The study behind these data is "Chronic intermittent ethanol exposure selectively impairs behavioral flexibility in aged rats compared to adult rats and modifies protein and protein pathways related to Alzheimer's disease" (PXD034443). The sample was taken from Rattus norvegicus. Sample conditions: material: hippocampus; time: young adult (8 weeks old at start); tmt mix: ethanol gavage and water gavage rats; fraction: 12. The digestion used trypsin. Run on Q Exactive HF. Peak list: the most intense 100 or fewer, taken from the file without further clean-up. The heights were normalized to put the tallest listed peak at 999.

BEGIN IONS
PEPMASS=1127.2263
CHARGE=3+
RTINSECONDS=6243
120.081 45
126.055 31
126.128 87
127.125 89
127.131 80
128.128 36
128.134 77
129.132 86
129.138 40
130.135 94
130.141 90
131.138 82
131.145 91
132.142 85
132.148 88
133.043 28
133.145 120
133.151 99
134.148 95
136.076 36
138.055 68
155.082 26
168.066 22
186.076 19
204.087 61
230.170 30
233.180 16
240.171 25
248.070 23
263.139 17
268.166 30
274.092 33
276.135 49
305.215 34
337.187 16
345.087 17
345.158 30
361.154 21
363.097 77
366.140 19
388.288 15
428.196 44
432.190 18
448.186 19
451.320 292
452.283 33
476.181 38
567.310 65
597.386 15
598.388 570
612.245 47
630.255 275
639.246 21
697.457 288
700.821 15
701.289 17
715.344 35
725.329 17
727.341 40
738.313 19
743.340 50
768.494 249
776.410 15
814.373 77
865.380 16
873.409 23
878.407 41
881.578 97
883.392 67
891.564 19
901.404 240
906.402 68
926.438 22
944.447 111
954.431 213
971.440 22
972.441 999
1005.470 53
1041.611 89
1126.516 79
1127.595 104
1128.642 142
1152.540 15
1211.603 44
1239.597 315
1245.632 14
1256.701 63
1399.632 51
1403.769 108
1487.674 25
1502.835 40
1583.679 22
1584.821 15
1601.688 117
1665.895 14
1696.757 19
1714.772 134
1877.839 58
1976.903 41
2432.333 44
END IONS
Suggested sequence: [+304.2071]-FDC[+57.0215]SSAPGIC[+57.0215]SDLYVFQSC[+57.0215]LAVFK[+304.2071]
Confidence: high
Modified residues: a TMTpro tag on the N-terminus, carbamidomethylation on C3, carbamidomethylation on C10, carbamidomethylation on C19 and a TMTpro tag on K24; Elemental formula: C139[13C]14H233N31[15N]4O44S3; Monoisotopic mass: 3378.6584 Da; Mass error: -0.4 ppm; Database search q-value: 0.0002; Precursor neutral mass: 3378.657 Da
Fragment matches:
b(6) 972.44
y(2) 598.39
b(9) 1239.60
y(1) 451.32
y(3) 697.46
int. PGIC[+57.0215]SD 630.26
y(4) 768.49
b(5) 901.40
b(6)-H2O 954.43
b(13) 1714.77
reporter ion 133.15
b(12) 1601.69
a(6) 944.45
y(9) 1403.77
reporter ion 133.15
y(5) 881.58
reporter ion 134.15
reporter ion 130.14
reporter ion 131.15
reporter ion 130.14
reporter ion 127.13
y(6) 1041.61
reporter ion 132.15
reporter ion 126.13
reporter ion 129.13
reporter ion 132.14
reporter ion 131.14
reporter ion 127.13
int. DC[+57.0215]S 363.10
b(4) 814.37
reporter ion 128.13
b(5)-H2O 883.39
b(2) 567.31
y(8) 1256.70
b(14) 1877.84
b(10) 1399.63
int. FQ 276.14
imm. F 120.08
a(9) 1211.60
int. PGIC[+57.0215] 428.20
b(15) 1976.90
b(3) 727.34
y(10) 1502.84
reporter ion 129.14
int. IC[+57.0215]SD 476.18
imm. Y 136.08
reporter ion 128.13
cleaved tag 305.22
b(1) 452.28
int. PGI 268.17
int. C[+57.0215]LA 345.16
imm. C(cam) 133.04
int. PG 155.08
int. C[+57.0215]S 248.07
a(5) 873.41
b(12)-H2O 1583.68
int. IC[+57.0215]S 361.15
b(13)-H2O 1696.76
int. SC[+57.0215]LA 432.19
int. YV 263.14
int. DC[+57.0215]S-H2O 345.09
y(11) 1665.90